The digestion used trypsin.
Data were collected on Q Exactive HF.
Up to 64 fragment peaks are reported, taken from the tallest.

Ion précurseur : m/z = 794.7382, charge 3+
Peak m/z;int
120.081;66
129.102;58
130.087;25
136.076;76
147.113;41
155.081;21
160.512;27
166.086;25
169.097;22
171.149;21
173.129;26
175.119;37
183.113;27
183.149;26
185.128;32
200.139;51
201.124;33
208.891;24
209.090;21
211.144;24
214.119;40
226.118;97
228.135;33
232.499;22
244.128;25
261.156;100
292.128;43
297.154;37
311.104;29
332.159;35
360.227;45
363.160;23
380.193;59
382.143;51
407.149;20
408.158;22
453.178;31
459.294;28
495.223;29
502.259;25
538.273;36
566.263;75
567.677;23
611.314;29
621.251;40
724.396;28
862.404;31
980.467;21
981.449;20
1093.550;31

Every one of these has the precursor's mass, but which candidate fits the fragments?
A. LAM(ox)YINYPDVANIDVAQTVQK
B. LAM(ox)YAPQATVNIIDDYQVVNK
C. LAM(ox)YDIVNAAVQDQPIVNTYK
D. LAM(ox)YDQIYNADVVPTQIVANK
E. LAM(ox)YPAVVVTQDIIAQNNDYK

The answer is B. Matched b and y ions by option: 4 for A, 11 for B, 4 for C, 5 for D and 4 for E.

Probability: 99%
What each peak is: {"y1-H2O": 129.102, "y1-NH3": 130.087, "imm(Y)": 136.076, "y1": 147.113, "b2": 185.128, "y2-NH3": 244.128, "y2": 261.156, "internal-APQ": 297.154, "b3": 332.159, "y3": 360.227, "internal-AM(ox)Y": 382.143, "internal-AM(ox)YA": 453.178, "y4": 459.294, "b4": 495.223, "y9-H2O^2": 538.273, "b5": 566.263, "internal-PQATVN": 611.314, "b8": 862.404, "y8": 980.467, "y9": 1093.550}